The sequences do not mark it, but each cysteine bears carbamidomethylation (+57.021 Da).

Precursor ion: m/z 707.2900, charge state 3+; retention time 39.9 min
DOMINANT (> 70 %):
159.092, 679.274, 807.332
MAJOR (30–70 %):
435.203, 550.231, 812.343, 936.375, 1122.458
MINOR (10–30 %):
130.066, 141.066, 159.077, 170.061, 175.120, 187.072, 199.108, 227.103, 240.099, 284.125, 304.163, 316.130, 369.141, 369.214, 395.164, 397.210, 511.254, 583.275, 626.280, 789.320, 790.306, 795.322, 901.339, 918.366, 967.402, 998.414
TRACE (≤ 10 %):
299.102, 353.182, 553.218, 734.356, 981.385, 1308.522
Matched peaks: 159.077 a2 | 159.092 imm(W) | 175.120 y1 | 187.072 b2 | 199.108 EP-CO internal | 227.103 EP internal | 284.125 b3 | 304.163 y2 | 316.130 EW internal | 397.210 PEGL internal | 435.203 y3 | 511.254 PEGLN internal | 550.231 y4 | 553.218 y8-NH3 2+ | 583.275 b6 | 626.280 PEGLND internal | 679.274 y5 | 789.320 y6-H2O | 790.306 y6-NH3 | 795.322 b8-NH3 | 807.332 y6 | 812.343 b8 | 918.366 y7-H2O | 936.375 y7 | 967.402 y16 2+ | 981.385 b10-NH3 | 998.414 b10 | 1122.458 y8 | 1308.522 y10
Peptide: GEPEGLNDGEWEQEDMER
Confidence in the match: 0.99
PTMs: none; Matched intensity: 85%; Cleavages seen: 12 of 17

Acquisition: Sampled organism(s): Homo sapiens. The spectra were recorded with HCD fragmentation.